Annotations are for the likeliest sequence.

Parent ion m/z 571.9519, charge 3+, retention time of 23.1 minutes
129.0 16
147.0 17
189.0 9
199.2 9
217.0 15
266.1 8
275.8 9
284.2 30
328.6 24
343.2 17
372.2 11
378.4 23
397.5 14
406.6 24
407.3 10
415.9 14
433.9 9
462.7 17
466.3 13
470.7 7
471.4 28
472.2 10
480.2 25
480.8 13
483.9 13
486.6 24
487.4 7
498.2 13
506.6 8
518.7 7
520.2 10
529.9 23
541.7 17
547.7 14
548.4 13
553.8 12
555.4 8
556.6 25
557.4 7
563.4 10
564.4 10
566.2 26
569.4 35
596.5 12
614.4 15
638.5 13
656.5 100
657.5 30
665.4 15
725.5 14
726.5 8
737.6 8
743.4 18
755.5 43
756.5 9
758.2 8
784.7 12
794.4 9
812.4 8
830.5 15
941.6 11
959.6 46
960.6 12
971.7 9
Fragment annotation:
y_2 +HK 284.2
y_3++ +L 199.2
y_5 +AT 569.4
y_6 +S 656.5
y_7 +V 755.5
y_7++ 378.4
y_9 +SE 971.7
y_9++ 486.6
b_3 +EGR 343.2
b_6 +SPS 614.4
b_7 +E 743.4
b_8 +S 830.5
b_8++ 415.9
b_9 +E 959.6
b_9++ 480.2
b_10++ +V 529.9
y_2-H2O 266.1
y_6-H2O 638.5
b_8-H2O 812.4
b_9-H2O++ 471.4
b_11-H2O++ 564.4
parent-H2O+++ 566.2
y_6 M+1 657.5
y_7 M+1 756.5
b_9 M+1 960.6
Ranking:
1. EGRSPSESEVSATLHK - very high
Modifications: none | Molecular formula: C70H116N22O28 | Monoisotopic mass: 1712.8329 Da | Bond coverage: 9 of 15 | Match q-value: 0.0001 | Precursor neutral mass: 1712.834 Da

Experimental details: Derived from Methylorubrum extorquens PA1. Sample details: strain: PA1; material: bacterial cells. Enzyme: trypsin. The peptide ions were fragmented by HCD; the mass spectrometer was Orbitrap Fusion. Low-resolution MS/MS; allow 0.5 m/z on fragment masses.